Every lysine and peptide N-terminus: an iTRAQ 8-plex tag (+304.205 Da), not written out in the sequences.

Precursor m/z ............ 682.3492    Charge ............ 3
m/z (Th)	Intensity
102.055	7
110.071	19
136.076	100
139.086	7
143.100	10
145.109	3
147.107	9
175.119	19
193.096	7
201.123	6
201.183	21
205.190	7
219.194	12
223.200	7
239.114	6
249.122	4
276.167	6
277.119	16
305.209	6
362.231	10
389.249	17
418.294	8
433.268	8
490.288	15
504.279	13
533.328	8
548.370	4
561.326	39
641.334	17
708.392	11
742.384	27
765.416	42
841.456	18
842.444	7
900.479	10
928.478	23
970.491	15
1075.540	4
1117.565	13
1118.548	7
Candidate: GAGAFGYFEVTHDITR
Probability correct: 99%
PTMs: only the fixed ones
Mass error: -3.1 ppm
Matched intensity: 80%
Order taken from the database: none
Peaks accounted for: 175.12 (y1); 276.17 (y2); 389.25 (y3); 504.28 (y4); 641.33 (y5); 742.38 (y6); 841.46 (y7); 970.49 (y8); 1117.57 (y9); 362.23 (b1); 433.27 (b2); 490.29 (b3); 561.33 (b4); 708.39 (b5); 765.42 (b6); 928.48 (b7); 1075.54 (b8); 900.48 (a7); 201.12 (int VT); 239.11 (int TH); 249.12 (int FE-CO); 277.12 (int FE); 102.06 (immonium E); 110.07 (immonium H); 136.08 (immonium Y); 305.21 (tag ion)

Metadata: Derived from Acanthochromis polyacanthus. Experimental condition: material: whole brain; time: juvenile, 5 weeks old; extract: protein, tryptic peptides, SCX fractionated; mixed channels: control and elevated CO2 (short-term, long-term, inter-generational) for sensitive and tolerant parental phenotypes. Proteolysis was carried out with trypsin. For these measurements the instrument was Q Exactive HF.